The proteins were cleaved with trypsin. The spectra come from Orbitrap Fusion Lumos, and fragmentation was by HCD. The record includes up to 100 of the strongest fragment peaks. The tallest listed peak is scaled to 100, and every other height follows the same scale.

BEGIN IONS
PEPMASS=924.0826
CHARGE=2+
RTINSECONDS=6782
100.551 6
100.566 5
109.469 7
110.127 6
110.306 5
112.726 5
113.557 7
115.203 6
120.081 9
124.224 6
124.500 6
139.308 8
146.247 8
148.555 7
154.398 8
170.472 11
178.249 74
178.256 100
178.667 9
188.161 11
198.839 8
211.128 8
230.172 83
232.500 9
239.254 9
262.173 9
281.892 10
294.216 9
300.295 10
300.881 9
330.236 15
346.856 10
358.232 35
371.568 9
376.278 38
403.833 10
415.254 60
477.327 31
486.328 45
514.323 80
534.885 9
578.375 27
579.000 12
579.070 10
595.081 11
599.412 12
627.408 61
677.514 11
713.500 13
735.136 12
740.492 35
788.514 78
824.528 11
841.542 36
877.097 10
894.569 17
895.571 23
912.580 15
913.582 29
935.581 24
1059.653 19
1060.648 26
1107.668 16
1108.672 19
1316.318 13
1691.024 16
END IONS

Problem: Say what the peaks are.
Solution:
F immonium	120.081
whole tag	230.172
a1	330.236
b1	358.232
y1	376.278
b2	415.254
y2	477.327
a3	486.328
b3	514.323
y3	578.375
a4	599.412
b4	627.408
b5	740.492
y5	788.514
b6	841.542
b7-H2O	894.569
b7	912.580
y6	935.581
b8	1059.653
y8	1107.668
y8 isotope	1108.672

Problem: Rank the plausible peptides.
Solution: [TMT6plex]-QGVLLTAFPLTTK[TMT6plex] (confidence 99%)

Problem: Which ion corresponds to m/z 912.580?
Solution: The identity of the m/z 912.580 peak is b7: the first 7 residues (QGVLLTA), charge 1+.

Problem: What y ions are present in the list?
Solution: y1, y2, y3, y5, y6 and y8.